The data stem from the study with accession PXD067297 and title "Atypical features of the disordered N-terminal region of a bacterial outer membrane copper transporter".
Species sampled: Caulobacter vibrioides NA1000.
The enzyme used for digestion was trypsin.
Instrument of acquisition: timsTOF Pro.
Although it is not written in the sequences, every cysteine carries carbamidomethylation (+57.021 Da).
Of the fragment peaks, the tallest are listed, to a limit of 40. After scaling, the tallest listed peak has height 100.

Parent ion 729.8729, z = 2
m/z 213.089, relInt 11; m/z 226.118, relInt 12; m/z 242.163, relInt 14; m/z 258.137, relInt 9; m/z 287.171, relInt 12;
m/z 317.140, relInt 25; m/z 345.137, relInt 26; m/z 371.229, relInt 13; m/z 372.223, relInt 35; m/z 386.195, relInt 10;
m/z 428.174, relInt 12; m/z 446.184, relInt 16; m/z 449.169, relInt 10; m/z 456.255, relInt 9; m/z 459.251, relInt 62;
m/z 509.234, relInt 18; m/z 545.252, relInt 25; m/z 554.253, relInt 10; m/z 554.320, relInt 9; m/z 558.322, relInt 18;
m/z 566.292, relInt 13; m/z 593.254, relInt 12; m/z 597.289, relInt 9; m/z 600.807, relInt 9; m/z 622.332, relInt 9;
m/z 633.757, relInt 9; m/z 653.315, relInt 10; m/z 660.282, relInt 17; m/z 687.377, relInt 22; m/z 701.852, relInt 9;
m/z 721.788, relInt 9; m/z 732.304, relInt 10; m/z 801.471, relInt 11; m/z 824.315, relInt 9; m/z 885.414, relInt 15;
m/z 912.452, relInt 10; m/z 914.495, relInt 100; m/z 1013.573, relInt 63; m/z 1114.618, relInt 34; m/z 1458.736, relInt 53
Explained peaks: y3 +PQK at 372.223; y4 +S at 459.251; y5 +V at 558.322; y8 +DLQ at 914.495; y9 +V at 1013.573; y10 +T at 1114.618; y11^2 +E at 622.332; b4 at 345.137; b5 +T at 446.184; b6 +V at 545.252; b7 +D at 660.282; b5-H2O at 428.174; parent at 1458.736; int(PQ) at 226.118
Top hit: SAGETVDLQVSPQK
Confidence in the match: 0.99
Error: -3.4 ppm; Explained intensity: 61%; Source protein: Beta sliding clamp (dnaN, B8GXP6); Residues: 215-228; Precursor neutral mass: 1457.731 Da; Specificity: one end was not made by the enzyme; Stretches of unproven order: S1-G3, L8-Q9, P12-K14